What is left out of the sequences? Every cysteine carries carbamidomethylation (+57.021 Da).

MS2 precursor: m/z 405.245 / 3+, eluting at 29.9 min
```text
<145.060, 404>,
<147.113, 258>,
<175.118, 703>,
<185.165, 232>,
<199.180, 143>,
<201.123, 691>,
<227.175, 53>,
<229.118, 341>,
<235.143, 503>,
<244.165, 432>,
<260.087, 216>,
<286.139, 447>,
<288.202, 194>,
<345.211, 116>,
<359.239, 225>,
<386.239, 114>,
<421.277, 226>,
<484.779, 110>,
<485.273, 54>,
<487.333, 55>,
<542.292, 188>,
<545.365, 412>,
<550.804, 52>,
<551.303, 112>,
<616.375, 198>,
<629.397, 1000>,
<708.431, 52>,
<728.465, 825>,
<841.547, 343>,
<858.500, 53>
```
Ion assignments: 147.113 = y1; 244.165 = y2; 345.211 = y3; 629.397 = y6; 728.465 = y7; 841.547 = y8; 421.277 = y8++; 145.060 = b2; 260.087 = b3; 199.180 = internal IL-CO; 201.123 = internal VT; 227.175 = internal IL; 229.118 = internal DI; 286.139 = internal GDI; 386.239 = internal GKVT
Peptide: SGDILVGKVTPK
Posterior probability: 99%
Modified residues: none
Theoretical neutral mass: 1212.7078 Da
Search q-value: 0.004
Precursor neutral mass: 1212.713 Da

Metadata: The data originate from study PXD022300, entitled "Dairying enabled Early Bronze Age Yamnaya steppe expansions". The sample: organism: Homo sapiens; material: dental calculus (ancient). The digest was prepared with trypsin. The data come from Q Exactive HF.